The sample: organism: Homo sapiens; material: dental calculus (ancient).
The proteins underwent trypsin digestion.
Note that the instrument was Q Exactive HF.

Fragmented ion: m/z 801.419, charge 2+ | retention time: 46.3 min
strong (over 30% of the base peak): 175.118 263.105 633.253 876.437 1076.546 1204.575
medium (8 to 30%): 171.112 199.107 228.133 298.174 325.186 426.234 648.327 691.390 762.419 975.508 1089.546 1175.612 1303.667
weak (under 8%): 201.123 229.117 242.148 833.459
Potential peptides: {"AGVGLDNVDIATATER": "fairly confident"}
Molecular formula: C66H112N20O26
Theoretical neutral mass: 1600.8057 Da
Cleavages seen: 7 of 15
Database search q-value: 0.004
Measured neutral mass: 1600.823 Da
Order not shown by the fragments: A1-V3, G4-L5, D9-I10, A11-E15
Annotation: 175.118 [y(1)], 228.133 [b(3)], 648.327 [y(6)], 876.437 [y(8)], 975.508 [y(9)], 1089.546 [y(10)], 1204.575 [y(11)]